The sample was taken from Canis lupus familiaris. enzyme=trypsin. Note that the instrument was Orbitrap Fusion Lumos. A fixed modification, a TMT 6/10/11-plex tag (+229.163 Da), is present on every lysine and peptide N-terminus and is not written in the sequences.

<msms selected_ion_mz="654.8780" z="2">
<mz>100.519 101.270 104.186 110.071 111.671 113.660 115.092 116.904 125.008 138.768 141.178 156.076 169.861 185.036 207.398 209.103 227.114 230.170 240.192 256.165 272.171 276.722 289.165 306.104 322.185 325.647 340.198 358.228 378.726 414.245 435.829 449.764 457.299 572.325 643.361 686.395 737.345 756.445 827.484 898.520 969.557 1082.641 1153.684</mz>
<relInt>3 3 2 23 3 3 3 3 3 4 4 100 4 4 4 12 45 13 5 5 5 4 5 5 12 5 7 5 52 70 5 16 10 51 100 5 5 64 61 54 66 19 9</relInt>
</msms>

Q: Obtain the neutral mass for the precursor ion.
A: 1307.741 Da; that is (m/z − 1.00728) times 2.

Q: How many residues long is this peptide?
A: Residue count: 12.

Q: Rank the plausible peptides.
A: {"GAVDALAAALAH": "99%"}

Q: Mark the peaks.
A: 156.076 y1; 227.114 y2; 340.198 y3; 358.228 b2; 457.299 b3; 572.325 b4; 643.361 b5; 756.445 b6; 827.484 b7; 898.520 b8; 969.557 b9; 1082.641 b10; 1153.684 b11; 209.103 y2-H2O; 322.185 y3-H2O; 256.165 internal ALA; 110.071 immonium H; 230.170 tag ion

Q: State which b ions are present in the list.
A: b2, b3, b4, b5, b6, b7, b8, b9, b10 and b11.

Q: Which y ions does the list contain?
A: y1, y2 and y3.

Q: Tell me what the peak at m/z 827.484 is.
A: It is b7 at m/z 827.484: the first 7 residues (GAVDALA), charge 1+.

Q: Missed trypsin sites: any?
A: No, none.